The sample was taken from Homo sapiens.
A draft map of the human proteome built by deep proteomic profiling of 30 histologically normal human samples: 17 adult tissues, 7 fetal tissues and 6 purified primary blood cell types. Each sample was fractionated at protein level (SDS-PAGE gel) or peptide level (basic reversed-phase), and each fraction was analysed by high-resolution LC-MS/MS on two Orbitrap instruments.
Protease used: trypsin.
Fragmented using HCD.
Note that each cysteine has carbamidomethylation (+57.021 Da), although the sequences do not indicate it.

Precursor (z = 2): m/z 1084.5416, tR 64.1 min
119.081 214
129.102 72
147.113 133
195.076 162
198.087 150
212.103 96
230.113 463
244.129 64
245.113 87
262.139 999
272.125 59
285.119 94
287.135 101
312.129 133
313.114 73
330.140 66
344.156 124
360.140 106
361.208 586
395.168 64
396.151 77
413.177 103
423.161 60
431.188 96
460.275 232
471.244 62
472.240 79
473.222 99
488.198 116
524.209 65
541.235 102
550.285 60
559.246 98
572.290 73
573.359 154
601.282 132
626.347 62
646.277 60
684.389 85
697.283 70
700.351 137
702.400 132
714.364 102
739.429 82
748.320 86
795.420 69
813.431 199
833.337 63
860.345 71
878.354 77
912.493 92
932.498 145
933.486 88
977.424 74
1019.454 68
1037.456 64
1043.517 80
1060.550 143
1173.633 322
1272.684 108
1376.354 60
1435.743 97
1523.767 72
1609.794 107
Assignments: 147.11 (y1), 262.14 (y2), 361.21 (y3), 460.28 (y4), 573.36 (y5), 702.40 (y6), 932.50 (y8), 1060.55 (y9), 1173.63 (y10), 230.11 (b2), 287.14 (b3), 344.16 (b4), 431.19 (b5), 559.25 (b6), 646.28 (b7), 129.10 (y1-H2O), 244.13 (y2-H2O), 245.11 (y2-NH3), 684.39 (y6-H2O), 813.43 (y7-H2O), 1043.52 (y9-NH3), 212.10 (b2-H2O), 413.18 (b5-H2O), 541.24 (b6-H2O), 878.35 (b9-H2O), 977.42 (b10-H2O), 330.14 (QGGS internal), 360.14 (TEE internal), 471.24 (EELV internal), 472.24 (LQTE internal), 473.22 (TEEL internal), 488.20 (QTEE internal)
Top candidate: TQGGSQSSYVLQTEELVVN[Deamidated]K
Certainty: 99%
Intensity explained: 65% | Organism: Homo sapiens | Precursor neutral mass: 2167.069 Da